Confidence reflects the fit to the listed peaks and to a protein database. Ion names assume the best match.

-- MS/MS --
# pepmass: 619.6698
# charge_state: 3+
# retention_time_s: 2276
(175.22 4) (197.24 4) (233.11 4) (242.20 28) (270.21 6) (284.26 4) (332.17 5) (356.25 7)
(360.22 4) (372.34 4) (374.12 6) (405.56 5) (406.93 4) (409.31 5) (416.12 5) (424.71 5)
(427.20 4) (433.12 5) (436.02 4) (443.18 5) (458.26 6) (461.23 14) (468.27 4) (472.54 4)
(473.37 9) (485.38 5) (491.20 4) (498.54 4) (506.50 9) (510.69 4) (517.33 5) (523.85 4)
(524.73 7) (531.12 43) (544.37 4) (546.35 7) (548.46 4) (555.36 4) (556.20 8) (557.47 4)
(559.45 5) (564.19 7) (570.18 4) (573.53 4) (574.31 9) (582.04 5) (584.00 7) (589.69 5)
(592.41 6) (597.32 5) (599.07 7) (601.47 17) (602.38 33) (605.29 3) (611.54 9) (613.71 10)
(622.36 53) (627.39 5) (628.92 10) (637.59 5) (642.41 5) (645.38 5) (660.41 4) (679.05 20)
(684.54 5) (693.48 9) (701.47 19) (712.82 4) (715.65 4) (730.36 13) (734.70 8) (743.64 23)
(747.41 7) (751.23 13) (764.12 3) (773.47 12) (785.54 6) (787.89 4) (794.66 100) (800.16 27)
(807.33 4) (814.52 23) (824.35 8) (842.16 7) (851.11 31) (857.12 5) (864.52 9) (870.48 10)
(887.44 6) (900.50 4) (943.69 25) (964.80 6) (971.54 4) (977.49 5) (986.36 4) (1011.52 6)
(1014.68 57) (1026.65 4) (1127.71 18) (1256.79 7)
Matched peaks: 175.22 is y_1+, 360.22 is y_3+, 473.37 is y_4+, 602.38 is y_5+, 701.47 is y_6+, 814.52 is y_7+, 943.69 is y_8+, 1014.68 is y_9+, 1127.71 is y_10+, 1256.79 is y_11+, 628.92 is y_11++, 751.23 is y_13++, 794.66 is y_14++, 851.11 is y_15++, 270.21 is b_2+, 730.36 is b_6+, 242.20 is a_2+, 613.71 is p-H2O+++
Assignment: [Carbamidomethyl]-VLSDEEIAELVELGKR (high, 85%)
Modifications: carbamidomethylation on the N-terminus
Calculated monoisotopic mass: 1855.9891 Da
Precursor error: -0.8 ppm
Intensity explained: 41%
Bond coverage: 13 of 15
Measured neutral mass: 1855.988 Da
Order not fixed by the main ion series: D4-E5, G14-K15

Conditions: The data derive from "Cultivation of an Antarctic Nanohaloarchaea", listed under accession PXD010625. Experimental condition: run type: fraction series; organism: Candidatus Nanohaloarchaeum antarcticus with Halorubrum lacusprofundi (enrichment co-culture); material: cells (whole cell protein extract); extract: SDS-PAGE gel slice, in-gel trypsin digest; fraction: gel slice 95-175 kDa. Digestion protease: trypsin. MS/MS acquired on Orbitrap Fusion Lumos. Fragment tolerance: 0.5 m/z.